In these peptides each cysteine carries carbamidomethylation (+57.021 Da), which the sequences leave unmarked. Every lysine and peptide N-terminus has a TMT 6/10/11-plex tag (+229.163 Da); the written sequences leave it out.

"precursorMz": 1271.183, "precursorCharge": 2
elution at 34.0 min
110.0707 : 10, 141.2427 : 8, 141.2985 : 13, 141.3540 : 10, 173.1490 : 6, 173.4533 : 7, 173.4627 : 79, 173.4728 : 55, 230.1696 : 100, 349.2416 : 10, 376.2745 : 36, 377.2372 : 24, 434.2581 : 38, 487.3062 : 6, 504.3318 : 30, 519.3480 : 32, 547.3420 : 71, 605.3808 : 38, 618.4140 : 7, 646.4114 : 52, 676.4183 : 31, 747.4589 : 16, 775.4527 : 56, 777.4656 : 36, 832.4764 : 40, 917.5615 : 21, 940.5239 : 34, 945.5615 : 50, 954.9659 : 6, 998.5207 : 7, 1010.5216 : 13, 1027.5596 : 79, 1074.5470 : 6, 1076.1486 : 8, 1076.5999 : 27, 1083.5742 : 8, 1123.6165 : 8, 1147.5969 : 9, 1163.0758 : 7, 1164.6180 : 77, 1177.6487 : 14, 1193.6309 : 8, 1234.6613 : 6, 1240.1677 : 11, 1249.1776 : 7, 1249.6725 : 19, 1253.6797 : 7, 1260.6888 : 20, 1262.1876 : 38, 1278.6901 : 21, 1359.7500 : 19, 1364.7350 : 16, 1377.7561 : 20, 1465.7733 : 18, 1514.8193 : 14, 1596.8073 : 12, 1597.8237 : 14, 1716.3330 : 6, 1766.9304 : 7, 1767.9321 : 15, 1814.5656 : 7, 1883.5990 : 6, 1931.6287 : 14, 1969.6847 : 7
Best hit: FGIVEGLMTTVHSYTATQK (probable, 90%)
Mods: only the fixed ones
Bonds covered: 18 of 18
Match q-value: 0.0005
Protein match: Glyceraldehyde-3-phosphate dehydrogenase (CTHT_0004880, G0RXZ8)
Location: 167-185
Order taken from the database: none
Ion assignments:
  110.07 immonium H
  230.17 cleaved tag
  349.24 a1
  376.27 y1
  377.24 b1
  434.26 b2
  487.31 y2-NH3
  504.33 y2
  519.35 a3
  547.34 b3
  605.38 y3
  618.41 a4
  646.41 b4
  676.42 y4
  747.46 a5
  775.45 b5
  777.47 y5
  832.48 b6
  917.56 a7
  940.52 y6
  945.56 b7
  1027.56 y7
  1074.55 b18-H2O(2+)
  1076.60 b8
  1147.60 y8-NH3
  1164.62 y8
  1177.65 b9
  1260.69 b10-H2O
  1262.19 prec-H2O(2+)
  1278.69 b10
  1359.75 b11-H2O
  1364.74 y10
  1377.76 b11
  1465.77 y11
  1514.82 b12
  1596.81 y12
  1597.82 y12 iso1
  1766.93 y14
  1767.93 y14 iso1

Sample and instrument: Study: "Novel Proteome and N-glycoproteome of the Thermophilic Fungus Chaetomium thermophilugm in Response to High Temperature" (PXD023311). The sample under study is from Thermochaetoides thermophila. Sample details: strain: CGMCC 3.17990; material: mycelium; medium: CCM medium; time: 3 days growth; temperature: 30, 50 and 55 °C mixed in one TMT set; fraction: 16. enzyme=trypsin. Fragment spectra were generated by HCD and measured on Q Exactive Plus.